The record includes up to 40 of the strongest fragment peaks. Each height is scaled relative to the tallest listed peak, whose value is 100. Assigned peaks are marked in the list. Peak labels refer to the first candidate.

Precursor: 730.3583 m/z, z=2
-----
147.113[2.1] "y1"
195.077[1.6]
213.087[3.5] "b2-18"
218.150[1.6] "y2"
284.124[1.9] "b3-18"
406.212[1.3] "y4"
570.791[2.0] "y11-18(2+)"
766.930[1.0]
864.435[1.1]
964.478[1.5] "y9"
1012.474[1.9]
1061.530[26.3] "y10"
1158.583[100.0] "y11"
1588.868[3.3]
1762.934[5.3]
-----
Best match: ETAPPTETNLGMAK (high, 90%)
Mods: none
Precursor error: -0.3 ppm
Cleavages seen: 6 of 13
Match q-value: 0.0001
Source protein: Microtubule-associated protein 4 (Map4, P27546)
Taxon: Mus musculus
Measured neutral mass: 1458.702 Da

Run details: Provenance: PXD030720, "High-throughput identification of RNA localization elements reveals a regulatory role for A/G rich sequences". This sample is of Mus musculus origin. Sample details: material: RNA pull-down eluate from differentiated neuronal cell lysate; extract: desthiobiotinylated RNA affinity purification. Digestion of the proteins employed trypsin. Which instrument? Q Exactive HF. Processing: isotope clusters collapsed and converted to charge 1; other peaks left as measured.